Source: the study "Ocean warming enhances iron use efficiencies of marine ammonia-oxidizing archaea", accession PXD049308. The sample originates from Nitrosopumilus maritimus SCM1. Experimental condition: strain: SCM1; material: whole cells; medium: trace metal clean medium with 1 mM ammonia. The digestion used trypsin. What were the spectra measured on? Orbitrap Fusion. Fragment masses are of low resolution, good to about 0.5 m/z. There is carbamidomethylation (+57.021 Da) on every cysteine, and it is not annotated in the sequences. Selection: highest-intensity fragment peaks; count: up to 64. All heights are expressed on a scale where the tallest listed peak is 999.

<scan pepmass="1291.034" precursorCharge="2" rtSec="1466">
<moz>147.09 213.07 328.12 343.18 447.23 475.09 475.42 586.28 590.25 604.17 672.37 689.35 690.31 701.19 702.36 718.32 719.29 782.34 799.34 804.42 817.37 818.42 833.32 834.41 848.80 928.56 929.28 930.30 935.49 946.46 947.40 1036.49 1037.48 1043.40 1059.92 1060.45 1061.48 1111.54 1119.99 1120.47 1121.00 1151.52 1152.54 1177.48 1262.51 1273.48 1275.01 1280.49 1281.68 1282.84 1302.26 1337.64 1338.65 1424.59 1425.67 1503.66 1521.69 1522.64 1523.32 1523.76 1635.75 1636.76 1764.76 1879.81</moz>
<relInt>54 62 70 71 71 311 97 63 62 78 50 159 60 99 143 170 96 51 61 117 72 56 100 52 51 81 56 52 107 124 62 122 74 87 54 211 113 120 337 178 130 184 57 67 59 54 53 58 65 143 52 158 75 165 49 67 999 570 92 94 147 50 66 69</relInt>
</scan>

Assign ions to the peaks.
y1	147.09
y6	689.35
y7	804.42
y8	935.49
y9	1036.49
y10	1151.52
y11	1280.49
y12	1337.64
y13	1424.59
y14	1521.69
y15	1635.75
y16	1764.76
y17	1879.81
y20++	1119.99
y21++	1177.48
b3	343.18
b6	702.36
b7	817.37
b8	946.46
b9	1060.45
y6-NH3	672.37
y11-H2O	1262.51
y14-H2O	1503.66
b7-H2O	799.34
b8-H2O	928.56
b8-NH3	929.28
b9-NH3	1043.40
a12	1273.48
precursor-NH3++	1282.84
y6 13C	690.31
b8 13C	947.40
y9 13C	1037.48
b9 13C	1061.48
y10 13C	1152.54
y12 13C	1338.65
y13 13C	1425.67
y14 13C	1522.64
y15 13C	1636.76

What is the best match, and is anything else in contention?
INDPDFDENPSGEDTMDQDDALK [high, 99%]

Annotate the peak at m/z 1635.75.
The signal at m/z 1635.75 corresponds to y15, namely the last 15 residues (NPSGEDTMDQDDALK), charge 1+.

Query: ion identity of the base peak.
Ion: y14. m/z: 1521.69. Corresponds to the last 14 residues (PSGEDTMDQDDALK), charge 1+.

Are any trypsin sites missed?
None.

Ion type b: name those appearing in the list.
b3, b6, b7, b8 and b9.